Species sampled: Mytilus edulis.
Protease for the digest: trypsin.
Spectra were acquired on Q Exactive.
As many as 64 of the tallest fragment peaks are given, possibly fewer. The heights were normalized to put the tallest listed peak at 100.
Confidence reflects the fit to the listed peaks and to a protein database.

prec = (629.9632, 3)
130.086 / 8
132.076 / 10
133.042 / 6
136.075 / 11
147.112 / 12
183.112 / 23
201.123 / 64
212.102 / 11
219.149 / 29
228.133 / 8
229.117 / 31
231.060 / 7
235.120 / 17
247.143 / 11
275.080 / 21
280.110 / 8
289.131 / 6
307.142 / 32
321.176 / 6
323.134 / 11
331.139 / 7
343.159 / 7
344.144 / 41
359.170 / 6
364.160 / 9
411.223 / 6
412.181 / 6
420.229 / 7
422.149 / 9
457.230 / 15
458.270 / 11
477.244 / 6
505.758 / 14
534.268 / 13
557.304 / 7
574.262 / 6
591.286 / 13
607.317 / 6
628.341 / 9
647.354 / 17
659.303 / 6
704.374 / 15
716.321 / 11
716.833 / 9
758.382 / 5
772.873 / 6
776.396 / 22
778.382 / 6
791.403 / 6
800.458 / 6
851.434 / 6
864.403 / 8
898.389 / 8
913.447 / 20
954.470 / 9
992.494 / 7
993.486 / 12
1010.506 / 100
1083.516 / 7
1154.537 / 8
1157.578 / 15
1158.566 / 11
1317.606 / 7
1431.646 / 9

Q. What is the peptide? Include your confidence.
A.
- LDDINC[+57.0215]FPHELNLC[+57.0215]K | 0.99

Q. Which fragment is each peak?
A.
- y8, 1010.506
- a2, 201.123
- b3, 344.144
- y2, 307.142
- b2, 229.117
- y6, 776.396
- int NC[+57.0215], 275.080
- y7, 913.447
- y5, 647.354
- int PH, 235.120
- int PHELNL, 704.374
- y9, 1157.578
- b4, 457.230
- y8^2, 505.758
- y4, 534.268
- int PHELN, 591.286
- y1, 147.112
- y8-17, 993.486
- y11^2, 716.321
- int PHE, 364.160
- int NC[+57.0215]F, 422.149
- y11, 1431.646
- y1-17, 130.086
- int IN, 228.133
- int DD, 231.060
- y3, 420.229
- int DIN, 343.159
- y8-18, 992.494
- y10, 1317.606
- imm(C(cam)), 133.042
- y10^2, 659.303
- y12^2, 772.873
- int PHEL, 477.244
- y2-18, 289.131
- y6-18, 758.382